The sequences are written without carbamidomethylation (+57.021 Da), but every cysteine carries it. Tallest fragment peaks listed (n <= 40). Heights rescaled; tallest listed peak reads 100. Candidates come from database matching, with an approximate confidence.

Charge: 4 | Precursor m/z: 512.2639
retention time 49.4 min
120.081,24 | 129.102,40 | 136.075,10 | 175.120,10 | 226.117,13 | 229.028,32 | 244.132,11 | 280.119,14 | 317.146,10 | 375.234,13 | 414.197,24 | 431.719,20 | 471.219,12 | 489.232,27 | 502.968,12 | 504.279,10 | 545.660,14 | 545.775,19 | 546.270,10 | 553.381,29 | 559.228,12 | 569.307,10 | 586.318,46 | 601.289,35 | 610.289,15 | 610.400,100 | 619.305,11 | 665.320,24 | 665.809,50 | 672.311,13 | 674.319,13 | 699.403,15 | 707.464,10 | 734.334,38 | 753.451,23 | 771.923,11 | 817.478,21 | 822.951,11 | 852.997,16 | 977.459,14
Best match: KSIQEIQELDKDDESLR
Probability: 99%
Not ruled out: none close
Molecular formula: C85H144N24O34 | Precursor error: -0.6 ppm | Matched intensity: 44% | Backbone bonds with an ion: 11 of 16 | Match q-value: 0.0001 | Measured neutral mass: 2045.026 Da | Residues the ladder does not order: K1-E5, S15-L16
Peak labels:
175.120	y1
244.132	y4-NH3²⁺
375.234	y3
431.719	y7²⁺
489.232	y8²⁺
504.279	y4
545.775	y9²⁺
586.318	b5
601.289	y5-H2O
610.289	y10²⁺
619.305	y5
665.320	y11-H2O²⁺
665.809	y11-NH3²⁺
674.319	y11²⁺
699.403	b6
734.334	y6
977.459	y8

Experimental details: Sample species: Homo sapiens. Recorded for this sample: material: frontal cortex; clinical group: Alzheimer's disease. Proteolysis was carried out with Lys-N. Mass spectrometer Orbitrap Eclipse, fragmentation HCD.